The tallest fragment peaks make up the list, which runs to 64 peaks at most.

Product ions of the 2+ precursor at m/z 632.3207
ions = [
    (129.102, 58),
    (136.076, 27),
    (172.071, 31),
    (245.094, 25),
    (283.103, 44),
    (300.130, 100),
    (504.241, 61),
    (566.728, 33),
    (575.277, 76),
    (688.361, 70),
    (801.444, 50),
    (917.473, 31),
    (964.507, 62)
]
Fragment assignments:
ion	m/z
y5	504.241
y6 +A	575.277
y7 +L	688.361
y8 +I	801.444
y9 +Y	964.507
b2 +NG	172.071
b3 +Q	300.130
y1-H2O	129.102
b3-NH3	283.103
immonium Y	136.076
Sequences that fit:
1. NGQYILAGEGNK (confident)
Modified residues: none | Measured neutral mass: 1262.627 Da | Stretches of unproven order: N1-G2, G8-K12

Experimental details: Metaproteomic analysis of biological traces recovered from historical garments to identify proteins from humans, microbes and other organisms. Thirteen textile samples were analysed. The sample: material: biological traces on historical clothing; extract: SDS-PAGE single band, trypsin digest. The peptides come from proteins digested with trypsin. What were the spectra measured on? Orbitrap Astral.